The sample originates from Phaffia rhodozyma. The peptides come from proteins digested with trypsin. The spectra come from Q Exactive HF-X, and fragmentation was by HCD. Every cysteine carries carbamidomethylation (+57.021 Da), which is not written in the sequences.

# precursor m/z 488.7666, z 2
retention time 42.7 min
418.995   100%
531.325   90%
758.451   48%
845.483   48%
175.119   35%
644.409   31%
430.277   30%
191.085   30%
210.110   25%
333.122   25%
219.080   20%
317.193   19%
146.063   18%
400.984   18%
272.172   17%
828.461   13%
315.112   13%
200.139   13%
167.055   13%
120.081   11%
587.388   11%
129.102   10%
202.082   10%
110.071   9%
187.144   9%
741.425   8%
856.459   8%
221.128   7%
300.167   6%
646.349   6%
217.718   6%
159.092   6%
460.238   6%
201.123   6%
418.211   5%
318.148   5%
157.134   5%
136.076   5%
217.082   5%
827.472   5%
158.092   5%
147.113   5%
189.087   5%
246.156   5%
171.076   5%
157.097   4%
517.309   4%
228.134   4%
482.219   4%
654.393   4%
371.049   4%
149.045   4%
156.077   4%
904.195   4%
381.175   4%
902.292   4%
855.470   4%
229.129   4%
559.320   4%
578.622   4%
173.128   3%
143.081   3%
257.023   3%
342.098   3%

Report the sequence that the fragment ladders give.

Charge 2+ and m/z 488.7666 put the neutral mass of the precursor at 975.519 Da.

y ions: C-terminus first, starting mass water plus a proton (19.018):
y1 175.119: +156.101 = R
y2 246.156: +71.037 = A
y3 317.193: +71.037 = A
y4 430.277: +113.084 = L/I
y5 531.325: +101.048 = T
y6 644.409: +113.084 = L/I
y7 758.451: +114.042 = N
y8 845.483: +87.032 = S
The gap from the last y ion to the whole peptide (MH+) is 131.04, which corresponds to M

Starting from a proton (1.007), the b series reads from the N-terminus:
b2 219.080: +218.073 = a gap (could be A + M(+15.99), or M + S, in either order)
b3 333.122: +114.042 = N

The matching sequence is MSNLTLAAR, which has a calculated mass of 975.517 Da. The mass differences alone cannot distinguish L from I.

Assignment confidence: almost certain, 99%
Peak annotations: 143.081 int AA; 158.092 y1-NH3; 175.119 y1; 191.085 a2; 200.139 int NL-CO; 202.082 int SN; 219.080 b2; 228.134 int NL; 229.129 y2-NH3; 246.156 y2; 300.167 y3-NH3; 315.112 b3-H2O; 317.193 y3; 333.122 b3; 430.277 y4; 531.325 y5; 644.409 y6; 741.425 y7-NH3; 758.451 y7; 827.472 y8-H2O; 828.461 y8-NH3; 845.483 y8